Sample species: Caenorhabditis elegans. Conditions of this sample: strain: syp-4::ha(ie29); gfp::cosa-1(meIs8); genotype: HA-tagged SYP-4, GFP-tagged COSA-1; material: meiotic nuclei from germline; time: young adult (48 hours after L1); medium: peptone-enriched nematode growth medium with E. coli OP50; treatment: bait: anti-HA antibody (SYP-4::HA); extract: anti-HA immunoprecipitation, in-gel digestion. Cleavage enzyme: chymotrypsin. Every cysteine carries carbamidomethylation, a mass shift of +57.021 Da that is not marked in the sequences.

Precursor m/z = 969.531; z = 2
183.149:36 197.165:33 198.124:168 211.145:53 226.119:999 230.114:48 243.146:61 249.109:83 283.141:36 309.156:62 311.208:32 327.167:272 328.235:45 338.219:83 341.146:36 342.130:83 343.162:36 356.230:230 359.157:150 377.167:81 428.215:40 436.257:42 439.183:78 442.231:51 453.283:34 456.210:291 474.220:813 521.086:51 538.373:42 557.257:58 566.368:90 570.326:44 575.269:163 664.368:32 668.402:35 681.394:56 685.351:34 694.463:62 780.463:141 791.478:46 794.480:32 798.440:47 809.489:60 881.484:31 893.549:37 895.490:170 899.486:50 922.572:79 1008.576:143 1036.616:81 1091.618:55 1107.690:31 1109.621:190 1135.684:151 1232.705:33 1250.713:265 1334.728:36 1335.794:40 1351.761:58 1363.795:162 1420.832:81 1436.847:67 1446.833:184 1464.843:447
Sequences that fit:
1. KNIPIKDLNVDITPQTE: 99%
Mods: none | Molecular formula: C85H144N22O29 | Theoretical neutral mass: 1937.0470 Da | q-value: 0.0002 | Neutral mass: 1937.047 Da | Cleavage: one end was not made by the enzyme | Stretches of unproven order: K1-N2, T16-E17
Ion assignments:
  183.149 int(IP-CO)
  211.145 int(IP)
  226.119 b2-NH3
  230.114 int(QT)
  243.146 b2
  249.109 y2
  309.156 int(TPQ-H2O)
  327.167 int(TPQ)
  328.235 a3
  338.219 b3-H2O
  343.162 int(DLN)
  356.230 b3
  359.157 y3-H2O
  377.167 y3
  428.215 int(TPQT)
  436.257 b4-NH3
  442.231 int(DLNV)
  453.283 b4
  456.210 y4-H2O
  474.220 y4
  538.373 a5
  557.257 y5-H2O
  566.368 b5
  575.269 y5
  681.394 int(PIKDLN)
  694.463 b6
  791.478 b7-H2O
  809.489 b7
  922.572 b8
  1036.616 b9
  1107.690 a10
  1135.684 b10
  1232.705 b11-H2O
  1250.713 b11
  1335.794 a12
  1363.795 b12
  1436.847 a13
  1446.833 b13-H2O
  1464.843 b13